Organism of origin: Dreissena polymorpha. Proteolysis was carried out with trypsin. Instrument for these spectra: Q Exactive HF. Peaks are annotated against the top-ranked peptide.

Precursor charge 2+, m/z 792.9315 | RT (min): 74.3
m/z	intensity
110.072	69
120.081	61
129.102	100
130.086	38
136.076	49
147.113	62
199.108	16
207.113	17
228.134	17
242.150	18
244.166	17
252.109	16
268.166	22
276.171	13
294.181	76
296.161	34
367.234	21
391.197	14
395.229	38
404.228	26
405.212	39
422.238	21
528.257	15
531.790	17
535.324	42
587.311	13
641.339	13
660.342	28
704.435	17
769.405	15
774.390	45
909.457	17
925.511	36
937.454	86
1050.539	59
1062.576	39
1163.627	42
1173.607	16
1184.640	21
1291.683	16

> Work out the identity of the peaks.
147.113: y1
294.181: y2
422.238: y3
535.324: y4
925.511: y7
1062.576: y8
531.790: y8++
296.161: b3
395.229: b4
660.342: b6
774.390: b7
937.454: b8
1050.539: b9
1163.627: b10
1291.683: b11
129.102: y1-H2O
130.086: y1-NH3
276.171: y2-H2O
404.228: y3-H2O
405.212: y3-NH3
1173.607: y9-NH3
587.311: y9-NH3++
268.166: a3
367.234: a4
909.457: a8
228.134: int. VQ
242.150: int. LQ
252.109: int. HN
391.197: int. NYI
528.257: int. HNYI
110.072: imm(H)
120.081: imm(F)
136.076: imm(Y)

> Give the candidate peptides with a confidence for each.
1. (-17.03)-QAIVQHNYILQFK (prob. 99%)

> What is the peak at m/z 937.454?
The ion b8 gives the peak at m/z 937.454; it corresponds to the first 8 residues (QAIVQHNY), charge 1+.

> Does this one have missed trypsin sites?
Zero.

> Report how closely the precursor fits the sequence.
Since the calculated m/z is 792.9303, the error works out to +1.5 ppm.